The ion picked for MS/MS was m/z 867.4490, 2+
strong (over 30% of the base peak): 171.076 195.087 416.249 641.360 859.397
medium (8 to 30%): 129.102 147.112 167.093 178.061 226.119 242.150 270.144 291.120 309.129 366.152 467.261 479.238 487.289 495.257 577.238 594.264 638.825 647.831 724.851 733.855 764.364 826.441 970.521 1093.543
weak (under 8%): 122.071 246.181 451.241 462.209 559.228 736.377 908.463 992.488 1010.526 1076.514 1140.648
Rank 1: no reliable match
Observed mass: 1732.883 Da

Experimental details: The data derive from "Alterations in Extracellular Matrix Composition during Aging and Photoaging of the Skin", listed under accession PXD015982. Organism(s): Homo sapiens. Recorded for this sample: material: skin, forearm (sun-exposed). Protease: trypsin. Data were collected on LTQ Orbitrap Velos.